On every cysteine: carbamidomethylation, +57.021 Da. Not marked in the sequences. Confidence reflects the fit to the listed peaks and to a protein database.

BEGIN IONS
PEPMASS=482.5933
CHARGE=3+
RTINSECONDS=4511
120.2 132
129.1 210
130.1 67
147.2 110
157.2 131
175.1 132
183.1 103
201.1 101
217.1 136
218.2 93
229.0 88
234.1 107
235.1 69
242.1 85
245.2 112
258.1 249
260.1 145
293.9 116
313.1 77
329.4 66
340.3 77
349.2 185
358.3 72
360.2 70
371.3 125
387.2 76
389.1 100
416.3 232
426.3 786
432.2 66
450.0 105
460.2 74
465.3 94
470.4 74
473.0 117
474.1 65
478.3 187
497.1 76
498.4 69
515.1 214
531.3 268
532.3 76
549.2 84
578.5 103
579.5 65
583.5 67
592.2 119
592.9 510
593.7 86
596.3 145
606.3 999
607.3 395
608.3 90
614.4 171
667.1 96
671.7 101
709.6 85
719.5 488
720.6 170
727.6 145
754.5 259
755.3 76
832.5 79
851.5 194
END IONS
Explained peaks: [(147.2, "y1 +K"), (349.2, "y3 +MA"), (175.1, "y3++"), (478.3, "y4 +E"), (549.2, "y5 +A"), (606.3, "y6 +G"), (719.5, "y7 +L"), (360.2, "y7++"), (832.5, "y8 +L"), (258.1, "b3 +GSI"), (614.4, "b6 +QEV"), (727.6, "b7 +L"), (129.1, "y1-H2O"), (201.1, "y2-NH3"), (460.2, "y4-H2O"), (498.4, "b5-NH3"), (596.3, "b6-H2O"), (358.3, "a4"), (607.3, "y6 M+1"), (720.6, "y7 M+1")]
Interpretation: GSIQEVLLGAEMAK
Chance of being right: 99%
Molecular formula: C62H108N16O21S; Calculated monoisotopic mass: 1444.7596 Da; Error: -1.0 ppm; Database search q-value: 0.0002; Measured neutral mass: 1444.758 Da; Residues the ladder does not order: G1-I3, Q4-V6, M12-A13

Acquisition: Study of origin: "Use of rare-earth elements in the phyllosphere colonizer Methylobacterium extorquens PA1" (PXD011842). The sample originates from Methylorubrum extorquens PA1. Sample details: strain: PA1; material: bacterial cells. The digest was prepared with trypsin. Note that the data were acquired on Orbitrap Fusion with HCD fragmentation. MS2 resolution: low (0.5 m/z tolerance).